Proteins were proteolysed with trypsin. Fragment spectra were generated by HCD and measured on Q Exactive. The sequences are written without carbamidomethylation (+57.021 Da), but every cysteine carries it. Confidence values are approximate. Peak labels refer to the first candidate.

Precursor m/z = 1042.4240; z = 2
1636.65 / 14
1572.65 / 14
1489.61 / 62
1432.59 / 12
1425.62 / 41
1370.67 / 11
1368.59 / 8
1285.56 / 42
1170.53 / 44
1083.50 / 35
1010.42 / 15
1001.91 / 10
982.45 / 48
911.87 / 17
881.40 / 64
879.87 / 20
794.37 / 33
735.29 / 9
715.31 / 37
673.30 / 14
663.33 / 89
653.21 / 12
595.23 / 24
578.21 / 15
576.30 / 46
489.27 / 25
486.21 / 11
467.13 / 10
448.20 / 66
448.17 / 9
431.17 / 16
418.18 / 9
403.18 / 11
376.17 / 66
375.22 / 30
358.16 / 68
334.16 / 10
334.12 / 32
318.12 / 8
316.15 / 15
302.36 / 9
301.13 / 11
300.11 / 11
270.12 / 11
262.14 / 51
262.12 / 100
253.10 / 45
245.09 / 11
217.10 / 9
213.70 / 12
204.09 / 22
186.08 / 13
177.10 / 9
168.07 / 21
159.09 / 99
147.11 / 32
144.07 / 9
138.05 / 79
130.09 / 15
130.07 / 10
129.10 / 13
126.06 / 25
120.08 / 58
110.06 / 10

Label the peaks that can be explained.
147.11 [y1 +K], 262.14 [y2 +D], 375.22 [y3 +L], 489.27 [y4 +N], 576.30 [y5 +S], 663.33 [y6 +S], 794.37 [y7 +M], 881.40 [y8 +S], 982.45 [y9 +T], 1083.50 [y10 +T], 1170.53 [y11 +S], 1285.56 [y12 +D], 1432.59 [y13 +M(+15.99)], 1489.61 [y14 +G], 1636.65 [y15 +M(+15.99)], 911.87 [y16++ +W], 262.12 [b2 +FN], 448.20 [b3 +W], 595.23 [b4 +M(+15.99)], 129.10 [y1-H2O], 130.09 [y1-NH3], 1368.59 [y13-CH4SO], 1425.62 [y14-CH4SO], 1572.65 [y15-CH4SO], 879.87 [y16-CH4SO++], 245.09 [b2-NH3], 431.17 [b3-NH3], 578.21 [b4-NH3], 735.29 [b6-CH4SO], 1010.42 [precursor-CH4SO++], 301.13 [internal NW], 334.12 [internal WM(+15.99)], 448.17 [internal NWM(+15.99)], 467.13 [internal M(+15.99)GM(+15.99)D], 120.08 [F immonium], 159.09 [W immonium]

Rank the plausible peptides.
FNWM(+15.99)GM(+15.99)DSTTSMSSNLDK
Estimated confidence: 0.99

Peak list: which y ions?
y1, y2, y3, y4, y5, y6, y7, y8, y9, y10, y11, y12, y13, y14, y15 and y16.